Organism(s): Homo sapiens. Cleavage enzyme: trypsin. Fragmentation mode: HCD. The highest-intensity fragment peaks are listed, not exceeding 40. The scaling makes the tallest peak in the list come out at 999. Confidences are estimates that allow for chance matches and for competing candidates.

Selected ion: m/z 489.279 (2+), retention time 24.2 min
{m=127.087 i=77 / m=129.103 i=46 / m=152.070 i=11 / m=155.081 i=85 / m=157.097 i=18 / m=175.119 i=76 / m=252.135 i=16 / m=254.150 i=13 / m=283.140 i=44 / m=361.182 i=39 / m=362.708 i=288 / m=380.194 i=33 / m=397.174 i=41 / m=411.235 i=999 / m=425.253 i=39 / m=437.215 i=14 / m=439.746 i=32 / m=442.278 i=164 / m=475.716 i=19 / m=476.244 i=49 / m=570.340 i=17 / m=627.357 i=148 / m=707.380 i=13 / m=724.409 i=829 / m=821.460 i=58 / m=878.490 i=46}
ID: VGPPGQPGLR
Probability correct: 99%
Other candidates: -
Mods: none; Molecular formula: C43H72N14O12; Calculated monoisotopic mass: 976.5454 Da; Explained intensity: 95%; Bond coverage: 7 of 9; Source protein: Collagen alpha-2(VIII) chain (COL8A2, P25067)
Annotation:
{m=127.087 i=77 [int. GP-CO] / m=129.103 i=46 [a2] / m=152.070 i=11 [?] / m=155.081 i=85 [int. GP] / m=157.097 i=18 [b2] / m=175.119 i=76 [y1] / m=252.135 i=16 [int. GPP] / m=254.150 i=13 [b3] / m=283.140 i=44 [int. PGQ] / m=361.182 i=39 [?] / m=362.708 i=288 [y7++] / m=380.194 i=33 [int. PPGQ] / m=397.174 i=41 [?] / m=411.235 i=999 [y8++] / m=425.253 i=39 [y4-NH3] / m=437.215 i=14 [int. PGQPG] / m=439.746 i=32 [y9++] / m=442.278 i=164 [y4] / m=475.716 i=19 [?] / m=476.244 i=49 [?] / m=570.340 i=17 [y5] / m=627.357 i=148 [y6] / m=707.380 i=13 [y7-NH3] / m=724.409 i=829 [y7] / m=821.460 i=58 [y8] / m=878.490 i=46 [y9]}